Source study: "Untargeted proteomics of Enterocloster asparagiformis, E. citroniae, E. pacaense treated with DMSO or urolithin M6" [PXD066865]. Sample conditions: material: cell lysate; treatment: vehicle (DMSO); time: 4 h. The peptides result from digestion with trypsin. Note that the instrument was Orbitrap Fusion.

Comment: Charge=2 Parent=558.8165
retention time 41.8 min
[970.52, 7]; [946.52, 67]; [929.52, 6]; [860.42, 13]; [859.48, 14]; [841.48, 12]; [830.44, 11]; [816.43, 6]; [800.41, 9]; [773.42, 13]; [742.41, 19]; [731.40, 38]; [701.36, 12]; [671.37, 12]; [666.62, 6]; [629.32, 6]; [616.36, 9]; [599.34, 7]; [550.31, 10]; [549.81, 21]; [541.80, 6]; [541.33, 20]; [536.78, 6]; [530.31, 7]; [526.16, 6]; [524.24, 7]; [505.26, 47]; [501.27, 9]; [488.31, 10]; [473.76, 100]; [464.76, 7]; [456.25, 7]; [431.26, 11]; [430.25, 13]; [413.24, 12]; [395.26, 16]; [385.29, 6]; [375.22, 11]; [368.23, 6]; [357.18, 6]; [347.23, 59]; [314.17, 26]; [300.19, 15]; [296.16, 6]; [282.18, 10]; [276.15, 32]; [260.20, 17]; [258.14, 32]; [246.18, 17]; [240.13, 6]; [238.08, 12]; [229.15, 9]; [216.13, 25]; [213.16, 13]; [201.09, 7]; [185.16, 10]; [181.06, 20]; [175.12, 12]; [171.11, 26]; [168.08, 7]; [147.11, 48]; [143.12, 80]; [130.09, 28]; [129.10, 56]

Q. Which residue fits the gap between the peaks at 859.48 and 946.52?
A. They sit 87.04 apart, and that matches serine (S) (residue mass 87.03).

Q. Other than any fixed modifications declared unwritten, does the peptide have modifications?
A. No, there is none to report.

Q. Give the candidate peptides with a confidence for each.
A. GISKDQLVEK
Confidence: 99%

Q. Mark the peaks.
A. 147.11 (y1) | 276.15 (y2) | 375.22 (y3) | 488.31 (y4) | 616.36 (y5) | 731.40 (y6) | 859.48 (y7) | 430.25 (y7++) | 946.52 (y8) | 473.76 (y8++) | 530.31 (y9++) | 171.11 (b2) | 258.14 (b3) | 501.27 (b5) | 629.32 (b6) | 742.41 (b7) | 841.48 (b8) | 970.52 (b9) | 129.10 (y1-H2O) | 130.09 (y1-NH3) | 599.34 (y5-NH3) | 464.76 (y8-H2O++) | 240.13 (b3-H2O) | 368.23 (b4-H2O) | 143.12 (a2) | 549.81 (precursor-H2O++) | 550.31 (precursor-NH3++) | 185.16 (internal LV-CO) | 213.16 (internal LV) | 216.13 (internal SK) | 357.18 (internal DQL) | 456.25 (internal DQLV)